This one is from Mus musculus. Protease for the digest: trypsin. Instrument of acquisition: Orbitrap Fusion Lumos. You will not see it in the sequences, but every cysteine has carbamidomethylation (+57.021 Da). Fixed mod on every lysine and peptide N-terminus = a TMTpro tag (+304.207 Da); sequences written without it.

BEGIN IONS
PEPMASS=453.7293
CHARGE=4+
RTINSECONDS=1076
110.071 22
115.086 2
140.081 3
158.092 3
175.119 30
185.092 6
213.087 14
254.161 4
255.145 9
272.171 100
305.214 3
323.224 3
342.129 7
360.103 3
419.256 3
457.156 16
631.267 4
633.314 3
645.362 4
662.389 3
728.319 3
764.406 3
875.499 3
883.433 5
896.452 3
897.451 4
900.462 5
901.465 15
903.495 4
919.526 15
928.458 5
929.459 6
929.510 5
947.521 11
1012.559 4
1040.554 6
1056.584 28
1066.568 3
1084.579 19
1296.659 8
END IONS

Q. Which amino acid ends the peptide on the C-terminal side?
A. Arginine (R)

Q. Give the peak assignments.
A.
110.071  imm. H
158.092  y1-NH3
175.119  y1
185.092  int(PS)
213.087  int(PD)
254.161  y2-H2O
255.145  y2-NH3
272.171  y2
305.214  cleaved tag
342.129  int(PDE)
360.103  int(DED)
419.256  b1
457.156  int(PDED)
631.267  y5
645.362  b3-NH3
662.389  b3
728.319  y6
919.526  a6
929.510  b6-H2O
947.521  b6
1056.584  a7
1066.568  b7-H2O
1084.579  b7
1296.659  b9

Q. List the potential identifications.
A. NSRPSTHPDEDPR, 99%